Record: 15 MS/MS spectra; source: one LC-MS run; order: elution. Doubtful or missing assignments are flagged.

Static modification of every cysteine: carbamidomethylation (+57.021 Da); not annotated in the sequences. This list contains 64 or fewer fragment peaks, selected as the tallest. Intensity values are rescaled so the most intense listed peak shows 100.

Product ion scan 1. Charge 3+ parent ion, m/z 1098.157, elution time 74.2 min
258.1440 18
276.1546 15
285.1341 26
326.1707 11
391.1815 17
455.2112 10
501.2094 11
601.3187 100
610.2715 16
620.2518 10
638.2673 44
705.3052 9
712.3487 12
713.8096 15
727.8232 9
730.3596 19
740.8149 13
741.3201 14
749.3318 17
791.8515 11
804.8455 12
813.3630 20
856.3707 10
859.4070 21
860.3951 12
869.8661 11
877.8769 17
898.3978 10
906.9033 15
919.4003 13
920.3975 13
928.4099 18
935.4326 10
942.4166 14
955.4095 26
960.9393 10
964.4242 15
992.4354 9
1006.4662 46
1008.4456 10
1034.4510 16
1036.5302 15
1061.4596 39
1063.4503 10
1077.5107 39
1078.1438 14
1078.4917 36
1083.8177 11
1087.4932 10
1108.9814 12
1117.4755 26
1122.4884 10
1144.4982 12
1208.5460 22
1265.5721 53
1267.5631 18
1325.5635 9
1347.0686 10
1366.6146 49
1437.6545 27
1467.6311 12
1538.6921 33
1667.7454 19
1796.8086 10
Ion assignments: 258.14 (y2-H2O), 276.15 (y2), 285.13 (b2), 326.17 (internal-PID), 391.18 (y3), 455.21 (internal-EPID), 501.21 (b4), 601.32 (y5), 610.27 (a5), 620.25 (b5-H2O), 638.27 (b5), 705.31 (b12-NH3++), 712.35 (y6-H2O), 713.81 (b12++), 730.36 (y6), 740.81 (b13-NH3++), 741.32 (b13-NH3++ isotope), 749.33 (b13++), 804.85 (b14-NH3++), 813.36 (b14++), 859.41 (y7), 877.88 (b15++), 898.40 (y16++), 919.40 (b16-H2O++), 928.41 (b16++), 955.41 (b17-NH3++), 1006.47 (y8), 1034.45 (b19-NH3++), 1077.51 (y9), 1208.55 (y10), 1265.57 (y11), 1366.61 (y12), 1437.65 (y13), 1538.69 (y14), 1667.75 (y15)
Sequence: HFSEHPSTSK(+43.01)MNAQETATGMAFEEPIDEK (prob. 99%)
Residues the ladder does not order: H1-F2, S3-E4, P6-N12, P25-I26, E28-K29

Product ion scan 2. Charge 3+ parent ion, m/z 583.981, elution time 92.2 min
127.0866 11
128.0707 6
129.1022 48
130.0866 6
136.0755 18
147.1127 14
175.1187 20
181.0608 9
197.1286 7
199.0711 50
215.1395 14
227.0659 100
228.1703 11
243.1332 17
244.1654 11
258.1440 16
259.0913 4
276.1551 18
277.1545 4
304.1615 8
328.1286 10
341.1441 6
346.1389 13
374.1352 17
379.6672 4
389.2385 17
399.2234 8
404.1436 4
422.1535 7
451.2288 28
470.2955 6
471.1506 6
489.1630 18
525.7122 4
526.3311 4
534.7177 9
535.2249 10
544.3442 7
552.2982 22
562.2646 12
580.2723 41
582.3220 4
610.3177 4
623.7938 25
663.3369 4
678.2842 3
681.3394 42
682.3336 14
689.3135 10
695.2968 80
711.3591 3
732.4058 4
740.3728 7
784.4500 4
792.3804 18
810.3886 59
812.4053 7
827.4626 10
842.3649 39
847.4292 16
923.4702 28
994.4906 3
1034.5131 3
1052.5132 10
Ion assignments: 127.09 (b2-H2O++), 129.10 (y1-H2O), 130.09 (y1-NH3), 136.08 (immonium Y), 147.11 (y1), 258.14 (y2-H2O), 276.16 (y2), 277.15 (b5-NH3++), 389.24 (y3), 404.14 (internal-EEY-H2O), 422.15 (internal-EEY), 552.30 (y4), 610.32 (y10-H2O++), 663.34 (y5-H2O), 681.34 (y5), 792.38 (y6-H2O), 810.39 (y6), 827.46 (b7), 923.47 (y7), 1034.51 (y8-H2O), 1052.51 (y8)
Sequence: (+43.01)-VKLEGKELEEYLEK (prob. 85%); else VKLEGK(+43.01)ELEEYLEK (prob. 10%)
Localization is not certain.
Residues the ladder does not order: V1-K6

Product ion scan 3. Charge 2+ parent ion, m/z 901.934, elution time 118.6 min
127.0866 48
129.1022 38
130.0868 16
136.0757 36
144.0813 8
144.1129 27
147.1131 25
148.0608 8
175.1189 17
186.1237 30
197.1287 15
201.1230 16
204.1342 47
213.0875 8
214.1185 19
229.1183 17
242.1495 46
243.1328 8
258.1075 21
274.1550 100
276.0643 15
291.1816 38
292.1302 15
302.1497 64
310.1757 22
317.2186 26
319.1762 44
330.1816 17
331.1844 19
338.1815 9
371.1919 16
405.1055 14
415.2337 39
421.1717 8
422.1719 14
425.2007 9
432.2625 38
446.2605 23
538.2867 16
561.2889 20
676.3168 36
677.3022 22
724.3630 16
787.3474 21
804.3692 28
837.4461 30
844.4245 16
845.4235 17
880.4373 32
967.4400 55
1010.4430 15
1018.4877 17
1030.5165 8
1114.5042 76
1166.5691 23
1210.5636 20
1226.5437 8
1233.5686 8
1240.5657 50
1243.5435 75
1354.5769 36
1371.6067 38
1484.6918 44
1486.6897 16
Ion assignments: 129.10 (y1-H2O), 130.09 (y1-NH3), 136.08 (immonium Y), 144.11 (a1), 147.11 (y1), 186.12 (y2-H2O), 204.13 (y2), 242.15 (internal-LQ), 243.13 (internal-EL), 258.11 (internal-QE), 291.18 (a2), 292.13 (internal-YQ), 302.15 (b2-NH3), 317.22 (y3), 319.18 (b2), 371.19 (internal-LQE), 415.23 (b3-NH3), 432.26 (b3), 446.26 (y4), 561.29 (y5), 676.32 (y6), 677.30 (y11-H2O++), 787.35 (y7-NH3), 804.37 (y7), 967.44 (y8), 1114.50 (y9), 1243.54 (y10), 1354.58 (y11-NH3), 1371.61 (y11), 1484.69 (y12)
Sequence: (+43.01)-KFLQEFYQDDELGK (prob. 98%)
Residues the ladder does not order: K1-F2

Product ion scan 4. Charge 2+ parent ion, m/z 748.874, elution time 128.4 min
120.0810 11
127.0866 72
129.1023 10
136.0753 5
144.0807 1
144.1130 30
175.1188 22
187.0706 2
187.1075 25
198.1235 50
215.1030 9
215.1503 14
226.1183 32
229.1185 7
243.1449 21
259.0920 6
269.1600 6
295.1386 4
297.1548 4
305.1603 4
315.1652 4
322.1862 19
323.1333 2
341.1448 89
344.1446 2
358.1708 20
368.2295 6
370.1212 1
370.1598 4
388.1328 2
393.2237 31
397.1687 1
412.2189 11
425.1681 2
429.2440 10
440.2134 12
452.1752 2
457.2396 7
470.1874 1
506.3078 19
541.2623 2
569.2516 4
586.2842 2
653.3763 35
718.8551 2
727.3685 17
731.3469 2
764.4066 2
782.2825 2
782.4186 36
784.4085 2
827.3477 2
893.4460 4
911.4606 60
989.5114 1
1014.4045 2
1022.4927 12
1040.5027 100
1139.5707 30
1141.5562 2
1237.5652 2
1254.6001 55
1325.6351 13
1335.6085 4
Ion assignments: 120.08 (immonium F), 144.11 (a1), 175.12 (y1), 187.07 (internal-AD), 187.11 (internal-DV-CO), 215.10 (internal-DV), 215.15 (a2), 226.12 (b2-NH3), 229.12 (internal-VE), 243.14 (b2), 259.09 (internal-EE), 305.16 (y2-NH3), 322.19 (y2), 341.14 (b3-NH3), 344.14 (internal-DVE), 358.17 (b3), 370.12 (internal-EEE-H2O), 388.13 (internal-EEE), 393.22 (y3), 429.24 (a4), 440.21 (b4-NH3), 457.24 (b4), 506.31 (y4), 569.25 (b5-NH3), 586.28 (b5), 653.38 (y5), 764.41 (y6-H2O), 782.42 (y6), 827.35 (b7-NH3), 893.45 (y7-H2O), 911.46 (y7), 1022.49 (y8-H2O), 1040.50 (y8), 1139.57 (y9), 1237.57 (y10-NH3), 1254.60 (y10), 1325.64 (y11)
Sequence: (+43.01)-KADVEEEFLAFR (prob. 99%)
Residues the ladder does not order: none

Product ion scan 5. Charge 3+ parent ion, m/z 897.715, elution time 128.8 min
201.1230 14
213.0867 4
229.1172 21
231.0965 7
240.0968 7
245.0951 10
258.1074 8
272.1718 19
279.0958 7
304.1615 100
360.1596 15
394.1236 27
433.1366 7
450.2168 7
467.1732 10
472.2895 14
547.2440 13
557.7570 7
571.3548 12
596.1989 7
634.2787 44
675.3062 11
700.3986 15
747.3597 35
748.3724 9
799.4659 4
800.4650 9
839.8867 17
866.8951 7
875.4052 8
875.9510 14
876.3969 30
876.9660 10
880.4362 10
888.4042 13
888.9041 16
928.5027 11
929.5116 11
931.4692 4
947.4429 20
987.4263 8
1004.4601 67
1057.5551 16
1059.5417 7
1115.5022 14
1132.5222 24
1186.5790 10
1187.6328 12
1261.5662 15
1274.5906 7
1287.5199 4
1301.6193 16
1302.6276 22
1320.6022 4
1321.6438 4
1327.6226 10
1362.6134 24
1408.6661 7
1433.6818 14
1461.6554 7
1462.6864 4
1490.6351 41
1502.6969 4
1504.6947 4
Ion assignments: 201.12 (internal-VT), 213.09 (internal-TE-H2O), 231.10 (internal-TE), 240.10 (internal-EQ-H2O), 258.11 (internal-EQ), 279.10 (b2), 304.16 (y2), 394.12 (b3), 433.14 (internal-DDMA), 547.24 (y4), 557.76 (y10-H2O++), 596.20 (b5), 634.28 (y5), 747.36 (y6), 876.40 (y7), 947.44 (y8), 987.43 (y9-NH3), 1004.46 (y9), 1115.50 (y10-NH3), 1132.52 (y10), 1261.57 (y11), 1362.61 (y12), 1461.66 (y13)
Sequence: YDDMATCMK(+43.01)AVTEQGAELSNEER (prob. 80%); else (+43.01)-YDDMATCMKAVTEQGAELSNEER (prob. 20%)
Localization is not certain.

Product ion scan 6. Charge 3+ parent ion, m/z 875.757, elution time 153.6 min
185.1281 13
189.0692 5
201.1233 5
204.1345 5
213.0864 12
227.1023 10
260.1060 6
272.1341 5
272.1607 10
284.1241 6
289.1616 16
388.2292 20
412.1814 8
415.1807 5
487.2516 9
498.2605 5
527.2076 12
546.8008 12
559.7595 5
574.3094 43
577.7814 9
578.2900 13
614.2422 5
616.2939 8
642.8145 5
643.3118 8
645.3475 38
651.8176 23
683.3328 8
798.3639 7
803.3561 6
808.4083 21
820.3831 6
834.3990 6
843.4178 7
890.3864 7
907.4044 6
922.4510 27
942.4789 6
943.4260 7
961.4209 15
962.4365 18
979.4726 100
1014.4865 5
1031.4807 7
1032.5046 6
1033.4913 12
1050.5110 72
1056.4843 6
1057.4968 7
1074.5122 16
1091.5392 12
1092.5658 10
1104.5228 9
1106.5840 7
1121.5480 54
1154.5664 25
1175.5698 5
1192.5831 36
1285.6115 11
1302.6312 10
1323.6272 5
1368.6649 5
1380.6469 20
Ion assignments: 185.13 (b2), 189.07 (internal-GM), 227.10 (internal-PE), 260.11 (internal-GMA), 272.13 (y2-NH3), 272.16 (b3), 284.12 (internal-PEG), 289.16 (y2), 388.23 (y3), 412.18 (internal-PEGQ), 498.26 (b5), 527.21 (internal-PEGQD), 574.31 (y4), 642.81 (b12-H2O++), 643.31 (b12-NH3++), 645.35 (y5), 651.82 (b12++), 683.33 (b7), 798.36 (b8), 808.41 (y6), 922.45 (y7), 961.42 (b9), 979.47 (y8), 1033.49 (y9-NH3), 1050.51 (y9), 1074.51 (b10), 1104.52 (y10-NH3), 1121.55 (y10), 1192.58 (y11), 1285.61 (b12-NH3), 1302.63 (b12), 1323.63 (y12), 1380.65 (y13)
Sequence: IASPEGQDYLK(+43.01)GMAAAGNYAWVNR (prob. 99%)
Residues the ladder does not order: I1-A2, P4-E5, G6-Q7, N23-R24

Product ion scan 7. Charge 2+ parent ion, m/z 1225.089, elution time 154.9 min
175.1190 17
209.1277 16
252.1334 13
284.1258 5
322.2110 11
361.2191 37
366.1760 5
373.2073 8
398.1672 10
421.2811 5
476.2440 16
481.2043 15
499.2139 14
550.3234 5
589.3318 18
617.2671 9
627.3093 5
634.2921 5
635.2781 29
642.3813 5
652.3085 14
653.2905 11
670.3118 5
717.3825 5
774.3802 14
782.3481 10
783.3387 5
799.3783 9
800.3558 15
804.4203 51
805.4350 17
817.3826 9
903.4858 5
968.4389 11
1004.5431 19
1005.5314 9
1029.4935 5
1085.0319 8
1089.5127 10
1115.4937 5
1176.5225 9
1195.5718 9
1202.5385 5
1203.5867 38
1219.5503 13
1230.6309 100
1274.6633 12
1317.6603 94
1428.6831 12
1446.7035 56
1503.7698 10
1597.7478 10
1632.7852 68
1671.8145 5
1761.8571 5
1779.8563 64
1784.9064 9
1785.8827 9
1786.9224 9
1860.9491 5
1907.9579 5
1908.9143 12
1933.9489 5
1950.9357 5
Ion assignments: 175.12 (y1), 361.22 (y3), 398.17 (b5), 476.24 (y4), 481.20 (b6-H2O), 499.21 (b6), 589.33 (y5), 652.31 (b7-H2O), 653.29 (b7-NH3), 670.31 (b7), 717.38 (y6), 799.38 (b8-H2O), 800.36 (b8-NH3), 804.42 (y7), 817.38 (b8), 903.49 (y8), 1004.54 (y9), 1219.55 (b11), 1230.63 (y11), 1317.66 (y12), 1428.68 (y13-H2O), 1446.70 (y13), 1632.79 (y14), 1761.86 (y15-H2O), 1779.86 (y15), 1933.95 (y16-NH3), 1950.94 (y16)
Sequence: DGGPATK(+43.01)FWESPETVSQLDSVR (prob. 75%); else (+43.01)-DGGPATKFWESPETVSQLDSVR (prob. 20%)
Localization is not certain.

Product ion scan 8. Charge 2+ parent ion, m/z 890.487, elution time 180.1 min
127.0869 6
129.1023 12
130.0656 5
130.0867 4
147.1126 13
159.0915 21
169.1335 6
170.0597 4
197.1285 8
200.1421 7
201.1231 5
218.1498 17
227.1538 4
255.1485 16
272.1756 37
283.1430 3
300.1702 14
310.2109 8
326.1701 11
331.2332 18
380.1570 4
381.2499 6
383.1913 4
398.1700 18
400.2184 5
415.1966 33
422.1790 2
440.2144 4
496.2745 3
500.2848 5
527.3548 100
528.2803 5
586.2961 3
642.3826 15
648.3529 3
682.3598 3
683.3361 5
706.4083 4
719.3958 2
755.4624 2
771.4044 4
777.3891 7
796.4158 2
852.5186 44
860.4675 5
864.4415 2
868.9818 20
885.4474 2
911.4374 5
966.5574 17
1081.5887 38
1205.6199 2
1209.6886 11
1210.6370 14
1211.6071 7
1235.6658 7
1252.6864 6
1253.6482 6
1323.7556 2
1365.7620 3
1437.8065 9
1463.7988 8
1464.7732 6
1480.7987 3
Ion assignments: 129.10 (y1-H2O), 130.09 (y1-NH3), 147.11 (y1), 159.09 (immonium W), 169.13 (internal-PV-CO), 197.13 (internal-PV), 201.12 (y2-NH3), 218.15 (y2), 272.18 (a2), 300.17 (b2), 310.21 (internal-PVL), 326.17 (internal-PLD), 331.23 (y3), 381.25 (internal-PVLA), 400.22 (internal-DLK(+43.01)), 415.20 (b3), 440.21 (internal-DNPL), 500.28 (a4), 527.35 (y5), 528.28 (b4), 642.38 (y6), 682.36 (b5-NH3), 755.46 (y7), 852.52 (y8), 966.56 (y9), 1081.59 (y10), 1235.67 (y11-NH3), 1252.69 (y11), 1365.76 (y12), 1480.80 (y13)
Sequence: WLDLK(+43.01)DNPLDPVLAK (prob. 99%)
Residues the ladder does not order: W1-L2, P11-V12

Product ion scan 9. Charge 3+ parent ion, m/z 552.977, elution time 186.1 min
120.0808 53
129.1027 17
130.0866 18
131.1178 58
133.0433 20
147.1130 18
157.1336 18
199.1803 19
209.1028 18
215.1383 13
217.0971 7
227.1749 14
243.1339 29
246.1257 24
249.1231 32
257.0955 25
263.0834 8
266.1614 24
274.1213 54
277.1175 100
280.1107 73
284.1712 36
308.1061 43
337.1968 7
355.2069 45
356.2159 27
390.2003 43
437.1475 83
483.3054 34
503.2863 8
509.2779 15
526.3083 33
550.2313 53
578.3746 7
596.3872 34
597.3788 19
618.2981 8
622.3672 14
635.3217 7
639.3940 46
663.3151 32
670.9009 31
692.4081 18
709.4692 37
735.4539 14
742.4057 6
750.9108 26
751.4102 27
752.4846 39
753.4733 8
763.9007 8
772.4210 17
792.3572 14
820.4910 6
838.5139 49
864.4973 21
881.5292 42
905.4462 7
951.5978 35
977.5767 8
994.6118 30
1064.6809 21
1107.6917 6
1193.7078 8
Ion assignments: 120.08 (immonium F), 129.10 (y1-H2O), 130.09 (y1-NH3), 133.04 (immonium C(cam)), 147.11 (y1), 246.13 (a2), 266.16 (y2-H2O), 274.12 (b2), 284.17 (y2), 337.20 (y3-H2O), 355.21 (y3), 356.22 (internal-ELL), 390.20 (internal-FEL), 437.15 (internal-CFE), 503.29 (internal-FELL), 509.28 (y4-NH3), 526.31 (y4), 550.23 (b4), 622.37 (y5-NH3), 635.32 (a5), 639.39 (y5), 663.32 (b5), 692.41 (y11++), 735.45 (y6-NH3), 752.48 (y6), 763.90 (y12-NH3++), 772.42 (y12++), 864.50 (y7-NH3), 881.53 (y7), 905.45 (b7), 977.58 (y8-NH3), 994.61 (y8), 1107.69 (y9)
Sequence: ICFELLELLK(+43.01)AHK (prob. 50%); else (+43.01)-ICFELLELLKAHK (prob. 45%)
Localization is not certain.

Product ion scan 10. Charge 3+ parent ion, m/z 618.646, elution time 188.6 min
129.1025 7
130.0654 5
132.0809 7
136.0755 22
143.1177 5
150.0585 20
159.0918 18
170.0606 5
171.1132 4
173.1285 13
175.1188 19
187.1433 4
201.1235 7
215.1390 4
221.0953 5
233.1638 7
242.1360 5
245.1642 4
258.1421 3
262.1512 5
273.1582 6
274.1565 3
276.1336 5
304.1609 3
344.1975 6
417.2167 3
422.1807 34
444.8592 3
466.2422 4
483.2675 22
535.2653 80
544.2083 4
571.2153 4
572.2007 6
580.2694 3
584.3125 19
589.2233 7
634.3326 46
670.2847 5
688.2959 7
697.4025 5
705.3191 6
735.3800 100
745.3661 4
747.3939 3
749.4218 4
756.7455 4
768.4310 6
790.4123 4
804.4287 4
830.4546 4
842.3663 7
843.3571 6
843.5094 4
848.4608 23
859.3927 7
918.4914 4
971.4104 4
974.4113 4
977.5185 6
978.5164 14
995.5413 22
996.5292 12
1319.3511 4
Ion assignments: 159.09 (immonium W), 173.13 (internal-TV-CO), 175.12 (y1), 187.14 (internal-LT-CO), 201.12 (internal-TV), 215.14 (internal-LT), 262.15 (y2), 422.18 (y3), 535.27 (y4), 571.22 (b5-H2O), 589.22 (b5), 634.33 (y5), 670.28 (b6-H2O), 688.30 (b6), 735.38 (y6), 830.45 (y7-H2O), 842.37 (b7-NH3), 848.46 (y7), 859.39 (b7), 977.52 (y8-H2O), 995.54 (y8)
Sequence: WGTDEVK(+43.01)FLTVLCSR (prob. 95%)
Residues the ladder does not order: W1-E5

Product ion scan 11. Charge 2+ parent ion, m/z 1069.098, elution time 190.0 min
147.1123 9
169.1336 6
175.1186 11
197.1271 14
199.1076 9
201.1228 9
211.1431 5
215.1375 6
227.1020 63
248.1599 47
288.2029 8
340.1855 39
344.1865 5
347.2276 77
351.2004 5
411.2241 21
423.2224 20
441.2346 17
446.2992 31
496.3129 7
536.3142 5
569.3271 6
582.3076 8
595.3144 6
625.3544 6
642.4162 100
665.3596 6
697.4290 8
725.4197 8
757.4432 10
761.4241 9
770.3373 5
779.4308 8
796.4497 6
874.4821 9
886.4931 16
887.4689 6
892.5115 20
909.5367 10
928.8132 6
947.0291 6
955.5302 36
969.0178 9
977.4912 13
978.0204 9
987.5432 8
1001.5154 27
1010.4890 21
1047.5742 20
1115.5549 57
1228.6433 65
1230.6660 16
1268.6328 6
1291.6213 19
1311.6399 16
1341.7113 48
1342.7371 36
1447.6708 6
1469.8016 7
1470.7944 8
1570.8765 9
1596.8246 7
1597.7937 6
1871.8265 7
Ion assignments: 147.11 (y1), 169.13 (internal-PV-CO), 197.13 (internal-PV), 199.11 (internal-PE-CO), 201.12 (internal-VT), 211.14 (internal-LP), 215.14 (internal-LT), 227.10 (internal-PE), 248.16 (y2), 340.19 (internal-LPE), 347.23 (y3), 411.22 (internal-DPVV), 441.23 (internal-PELT), 446.30 (y4), 496.31 (internal-PVVVT), 569.33 (internal-PELTK), 642.42 (y6), 757.44 (y7), 779.43 (b7-NH3), 796.45 (b7), 886.49 (y8), 887.47 (b16-NH3++), 892.51 (b8-NH3), 909.54 (b8), 947.03 (y17-NH3++), 955.53 (y17++), 987.54 (b18-NH3++), 1001.52 (y9), 1115.55 (y10), 1228.64 (y11), 1341.71 (y12), 1469.80 (y13), 1470.79 (y13 isotope), 1570.88 (y14)
Sequence: (+43.01)-ALPELTKLLNDEDPVVVTK (prob. 95%)
Residues the ladder does not order: A1-L2, P3-L5, P14-V15

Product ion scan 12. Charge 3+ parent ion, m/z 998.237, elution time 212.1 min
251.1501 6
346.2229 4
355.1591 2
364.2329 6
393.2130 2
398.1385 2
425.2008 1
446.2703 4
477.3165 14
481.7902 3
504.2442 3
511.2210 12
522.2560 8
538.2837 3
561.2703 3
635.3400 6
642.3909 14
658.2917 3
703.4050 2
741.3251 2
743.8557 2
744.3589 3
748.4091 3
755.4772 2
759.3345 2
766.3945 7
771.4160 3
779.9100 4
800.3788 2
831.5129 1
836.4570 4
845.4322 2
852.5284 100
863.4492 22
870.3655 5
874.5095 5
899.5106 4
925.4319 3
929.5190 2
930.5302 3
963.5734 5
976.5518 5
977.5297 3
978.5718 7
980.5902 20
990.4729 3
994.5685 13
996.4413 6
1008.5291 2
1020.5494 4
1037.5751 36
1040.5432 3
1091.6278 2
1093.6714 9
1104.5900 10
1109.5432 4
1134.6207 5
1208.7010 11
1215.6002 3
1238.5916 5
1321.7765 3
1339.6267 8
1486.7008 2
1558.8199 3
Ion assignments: 251.15 (b2), 346.22 (b3-H2O), 364.23 (b3), 393.21 (internal-PPPT), 425.20 (internal-PPTE), 446.27 (y4), 477.32 (b4), 481.79 (y9-H2O++), 522.26 (internal-PPPTE), 538.28 (internal-PPTEL), 635.34 (internal-PPPTEL), 642.39 (y6), 703.41 (b6), 755.48 (y7), 779.91 (b13++), 836.46 (b14++), 852.53 (y8), 874.51 (b7), 980.59 (y9), 1020.55 (b8-NH3), 1037.58 (b8), 1093.67 (y10), 1134.62 (b9), 1208.70 (y11), 1321.78 (y12), 1558.82 (b13)
Sequence: HLILPEK(+43.01)YPPPTELLDLQPLPVSALR (prob. 99%)
Residues the ladder does not order: H1-L2, P5-E6, P10-E13, P21-V22, S23-R26

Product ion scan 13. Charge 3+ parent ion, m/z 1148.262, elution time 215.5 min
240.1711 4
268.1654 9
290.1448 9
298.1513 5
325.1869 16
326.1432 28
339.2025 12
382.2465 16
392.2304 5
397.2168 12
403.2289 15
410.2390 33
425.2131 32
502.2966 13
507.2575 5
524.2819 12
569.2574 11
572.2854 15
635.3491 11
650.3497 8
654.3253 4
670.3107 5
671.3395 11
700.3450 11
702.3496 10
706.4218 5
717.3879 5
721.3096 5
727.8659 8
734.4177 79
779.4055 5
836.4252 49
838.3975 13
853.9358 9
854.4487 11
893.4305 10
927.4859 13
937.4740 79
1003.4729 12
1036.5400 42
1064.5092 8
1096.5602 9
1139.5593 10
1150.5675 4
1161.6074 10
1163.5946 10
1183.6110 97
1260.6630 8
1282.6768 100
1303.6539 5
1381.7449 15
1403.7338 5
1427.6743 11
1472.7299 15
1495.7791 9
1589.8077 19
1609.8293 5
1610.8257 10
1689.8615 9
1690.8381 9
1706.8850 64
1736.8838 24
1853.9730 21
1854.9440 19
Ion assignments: 240.17 (a3), 268.17 (b3), 290.14 (y2), 325.19 (internal-PQV), 326.14 (internal-PNN), 339.20 (b4), 382.25 (a5), 392.23 (b5-H2O), 403.23 (y3), 410.24 (b5), 425.21 (internal-PNNV), 502.30 (y4), 524.28 (internal-PNNVV), 569.26 (internal-PLDGAD), 635.35 (b7), 650.35 (internal-PQVPLD), 706.42 (a8), 717.39 (b8-NH3), 734.42 (b8), 779.41 (y6), 836.43 (y7), 927.49 (y16++), 937.47 (y8), 1036.54 (y9), 1183.61 (y10), 1282.68 (y11), 1381.74 (y12), 1472.73 (b16-H2O), 1495.78 (y13), 1589.81 (b17), 1609.83 (y14), 1689.86 (y15-NH3), 1706.89 (y15), 1736.88 (b18)
Sequence: GPIAAPQVPLDGADTSVFPNNVVFVTGNYVLDR (prob. 99%)
Residues the ladder does not order: G1-I3, P6-Q7, P9-V17, N28-Y29, D32-R33

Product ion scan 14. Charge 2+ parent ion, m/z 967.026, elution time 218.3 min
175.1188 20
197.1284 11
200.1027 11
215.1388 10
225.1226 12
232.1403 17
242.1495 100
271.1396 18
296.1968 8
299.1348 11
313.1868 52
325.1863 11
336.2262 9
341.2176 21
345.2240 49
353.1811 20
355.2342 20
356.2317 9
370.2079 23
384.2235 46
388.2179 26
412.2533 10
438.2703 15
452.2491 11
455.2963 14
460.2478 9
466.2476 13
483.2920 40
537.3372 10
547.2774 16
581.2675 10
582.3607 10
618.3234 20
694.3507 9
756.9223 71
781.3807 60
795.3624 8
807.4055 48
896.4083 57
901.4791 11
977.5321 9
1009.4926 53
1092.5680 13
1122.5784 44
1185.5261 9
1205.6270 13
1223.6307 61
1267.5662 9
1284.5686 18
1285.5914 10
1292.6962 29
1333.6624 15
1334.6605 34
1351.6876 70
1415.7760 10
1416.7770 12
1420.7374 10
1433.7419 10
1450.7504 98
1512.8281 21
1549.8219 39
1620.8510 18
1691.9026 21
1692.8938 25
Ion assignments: 175.12 (y1), 197.13 (internal-TL-H2O), 200.10 (internal-QA), 215.14 (internal-TL), 225.12 (b2-NH3), 232.14 (y2), 242.15 (b2), 271.14 (internal-QAA), 313.19 (b3), 341.22 (internal-AAVV), 345.22 (y3), 356.23 (a4), 370.21 (internal-QAAV), 384.22 (b4), 455.30 (a5), 460.25 (y4), 483.29 (b5), 547.28 (y5), 582.36 (b6), 618.32 (y6), 781.38 (y7), 896.41 (y8), 901.48 (y17-H2O++), 1009.49 (y9), 1122.58 (y10), 1223.63 (y11), 1333.66 (y12-H2O), 1334.66 (y12-NH3), 1351.69 (y12), 1450.75 (y13), 1549.82 (y14), 1620.85 (y15), 1691.90 (y16), 1692.89 (y16 isotope)
Sequence: LQAAVVQTLIDYASDIGR (prob. 99%)
Residues the ladder does not order: L1-Q2

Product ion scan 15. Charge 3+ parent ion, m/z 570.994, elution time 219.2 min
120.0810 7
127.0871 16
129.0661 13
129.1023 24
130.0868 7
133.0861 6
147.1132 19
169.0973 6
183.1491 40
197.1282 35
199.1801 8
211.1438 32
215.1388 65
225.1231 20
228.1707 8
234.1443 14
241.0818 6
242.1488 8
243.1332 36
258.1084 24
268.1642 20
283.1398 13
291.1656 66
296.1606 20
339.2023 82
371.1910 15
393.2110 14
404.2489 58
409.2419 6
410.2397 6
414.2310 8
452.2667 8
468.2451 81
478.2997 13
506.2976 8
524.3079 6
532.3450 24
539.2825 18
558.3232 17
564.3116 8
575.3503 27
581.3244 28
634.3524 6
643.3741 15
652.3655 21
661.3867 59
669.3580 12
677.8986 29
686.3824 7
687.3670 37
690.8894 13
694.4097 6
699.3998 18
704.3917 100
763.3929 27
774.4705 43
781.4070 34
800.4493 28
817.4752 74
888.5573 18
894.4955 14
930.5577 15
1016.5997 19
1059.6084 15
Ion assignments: 129.10 (y1-H2O), 130.09 (y1-NH3), 147.11 (y1), 169.10 (internal-AP), 183.15 (internal-PL-CO), 211.14 (internal-PL), 215.14 (a2), 225.12 (b2-H2O), 234.14 (y2), 242.15 (internal-LQ), 243.13 (b2), 258.11 (internal-QE), 291.17 (y3), 296.16 (b3-H2O), 339.20 (internal-PLQ), 371.19 (internal-LQE), 393.21 (b4-H2O), 404.25 (y4), 409.24 (y7++), 410.24 (internal-APLQ), 414.23 (internal-IEK(+43.01)), 468.25 (internal-PLQE), 506.30 (b5-H2O), 524.31 (b5), 558.32 (y5-NH3), 575.35 (y5), 581.32 (internal-PLQEL), 634.35 (b6-H2O), 652.37 (b6), 686.38 (y6-H2O), 687.37 (y6-NH3), 690.89 (y12-NH3++), 694.41 (internal-PLQELI), 699.40 (y12++), 704.39 (y6), 763.39 (b7-H2O), 781.41 (b7), 800.45 (y7-NH3), 817.48 (y7), 894.50 (b8), 930.56 (y8), 1059.61 (y9)
Sequence: ELAPLQELIEK(+43.01)LGSK (prob. 99%)
Residues the ladder does not order: E1-L2, P4-L5

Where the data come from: Sample organism: Homo sapiens. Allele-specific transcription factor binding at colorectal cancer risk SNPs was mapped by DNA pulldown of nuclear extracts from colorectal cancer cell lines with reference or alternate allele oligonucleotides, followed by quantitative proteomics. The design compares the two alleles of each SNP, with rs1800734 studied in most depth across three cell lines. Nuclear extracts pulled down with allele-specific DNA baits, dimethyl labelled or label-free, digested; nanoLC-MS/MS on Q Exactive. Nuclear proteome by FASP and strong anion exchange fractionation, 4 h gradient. Conditions of this sample: strain: LoVo. Protease for the digest: trypsin. Fragmentation was done with HCD.